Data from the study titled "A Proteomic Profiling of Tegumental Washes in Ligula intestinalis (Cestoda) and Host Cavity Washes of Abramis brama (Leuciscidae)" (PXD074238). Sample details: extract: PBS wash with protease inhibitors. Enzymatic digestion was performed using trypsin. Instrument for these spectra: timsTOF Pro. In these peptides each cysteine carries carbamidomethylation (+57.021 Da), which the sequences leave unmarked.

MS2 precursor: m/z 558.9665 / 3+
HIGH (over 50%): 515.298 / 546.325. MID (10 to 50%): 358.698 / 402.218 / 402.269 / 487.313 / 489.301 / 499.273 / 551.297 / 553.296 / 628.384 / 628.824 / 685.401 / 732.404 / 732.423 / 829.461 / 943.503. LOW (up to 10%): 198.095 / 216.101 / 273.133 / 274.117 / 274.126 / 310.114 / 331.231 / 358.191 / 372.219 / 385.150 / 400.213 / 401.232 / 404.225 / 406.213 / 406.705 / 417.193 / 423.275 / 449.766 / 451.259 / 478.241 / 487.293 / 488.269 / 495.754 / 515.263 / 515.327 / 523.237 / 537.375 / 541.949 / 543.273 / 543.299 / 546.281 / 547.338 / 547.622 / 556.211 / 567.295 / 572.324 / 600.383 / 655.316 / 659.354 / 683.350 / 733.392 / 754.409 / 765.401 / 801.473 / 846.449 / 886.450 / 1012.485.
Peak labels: 331.231 y3 +IAK, 402.269 y4 +A, 489.301 y5 +S, 546.325 y6 +G, 732.404 y7 +W, 846.449 y8 +N, 495.754 y10^2 +SG, 402.218 b3 +KIC, 515.298 b4 +I, 628.384 b5 +I, 685.401 b6 +G, 829.461 b8 +SG, 943.503 b9 +N, 358.191 y7-NH3^2, 886.450 y9-NH3, 515.263 y11-H2O^2, 765.401 y15-NH3^2, 553.296 parent-NH3^3
Best candidate: KICIIGSGNWGSAIAK
P(correct): 0.99
Could also be: none found
Elemental formula: C74H123N21O21S
Calculated monoisotopic mass: 1673.8923 Da
Precursor error: -8.7 ppm
Intensity explained: 57%
Bond coverage: 10 of 15
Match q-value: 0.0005